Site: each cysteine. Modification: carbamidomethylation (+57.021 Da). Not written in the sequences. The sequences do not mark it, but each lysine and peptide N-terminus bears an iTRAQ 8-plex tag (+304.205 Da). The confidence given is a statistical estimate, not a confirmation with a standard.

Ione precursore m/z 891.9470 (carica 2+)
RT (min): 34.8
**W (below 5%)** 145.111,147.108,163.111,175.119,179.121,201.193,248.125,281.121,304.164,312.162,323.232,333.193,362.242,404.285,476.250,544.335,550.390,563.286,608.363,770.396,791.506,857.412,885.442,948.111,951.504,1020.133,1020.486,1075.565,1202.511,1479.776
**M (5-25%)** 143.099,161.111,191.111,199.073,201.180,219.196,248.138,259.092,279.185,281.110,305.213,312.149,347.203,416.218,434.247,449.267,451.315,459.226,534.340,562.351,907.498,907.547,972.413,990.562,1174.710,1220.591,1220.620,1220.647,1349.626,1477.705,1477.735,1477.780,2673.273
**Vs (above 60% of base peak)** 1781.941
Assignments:
y1: 175.119
y3: 347.203
y4: 476.250
y13: 1349.626
b1: 434.247
y4-NH3: 459.226
cleaved tag: 305.213
Rank 1: EMLAGAALMDEATR [fairly confident]
Precursor mass error: -9.2 ppm; Neutral mass: 1781.879 Da; Residues the ladder does not order: M2-D10, A12-T13

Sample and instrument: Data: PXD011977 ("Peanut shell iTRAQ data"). The analysed material came from Arachis hypogaea. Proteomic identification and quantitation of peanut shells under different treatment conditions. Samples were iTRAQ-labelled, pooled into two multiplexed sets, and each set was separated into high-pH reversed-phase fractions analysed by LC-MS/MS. Experimental condition: run type: fraction series; material: shell; extract: high-pH reversed-phase peptide fraction; itraq channels: mixed treatment conditions. Digestion protease: trypsin. The instrument used was TripleTOF 5600.